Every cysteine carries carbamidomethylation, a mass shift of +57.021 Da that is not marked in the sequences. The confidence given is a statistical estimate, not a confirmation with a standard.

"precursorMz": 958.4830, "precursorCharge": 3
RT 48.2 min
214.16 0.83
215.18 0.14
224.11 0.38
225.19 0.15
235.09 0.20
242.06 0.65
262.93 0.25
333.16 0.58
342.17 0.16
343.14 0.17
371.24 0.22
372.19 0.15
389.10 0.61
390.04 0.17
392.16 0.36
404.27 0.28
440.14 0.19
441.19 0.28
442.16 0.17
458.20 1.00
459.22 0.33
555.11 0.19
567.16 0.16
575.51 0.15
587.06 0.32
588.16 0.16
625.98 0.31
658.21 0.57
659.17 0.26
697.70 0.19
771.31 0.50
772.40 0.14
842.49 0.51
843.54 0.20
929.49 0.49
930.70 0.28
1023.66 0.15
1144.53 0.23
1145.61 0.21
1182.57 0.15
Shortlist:
- QLFPTLQTHTMLASCSQSALAEPVSR (prob. 90%)
Intensity explained: 68%
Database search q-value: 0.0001
Organism: Bacillus subtilis
Stretches of unproven order: Q1-L2, P4-Q7, T8-C15, S16-S18, A21-E22, P23-R26
Peak identities: 214.16 is a2+, 224.11 is b2-H2O+, 242.06 is b2+, 343.14 is y3-H2O+, 371.24 is b3-H2O+, 389.10 is b3+, 390.04 is b3+ 13C, 440.14 is y4-H2O+, 441.19 is y4-NH3+, 458.20 is y4+, 459.22 is y4+ 13C, 587.06 is y5+ or b5+, 658.21 is y6+, 659.17 is y6+ 13C, 771.31 is y7+, 772.40 is y7+ 13C, 842.49 is y8+, 843.54 is y8+ 13C, 929.49 is y9+ or b8+, 1023.66 is y19++, 1144.53 is y11+, 1145.61 is y11+ 13C

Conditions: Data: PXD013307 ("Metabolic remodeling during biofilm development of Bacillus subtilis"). The sample derives from Bacillus subtilis subsp. subtilis NCIB 3610 = ATCC 6051 = DSM 10. Sample conditions: strain: NCIB 3610; material: pellicle biofilm cells; time: 28 h. Proteolysis: trypsin. For these spectra the fragmentation method was HCD. Fragment tolerance: 0.5 m/z.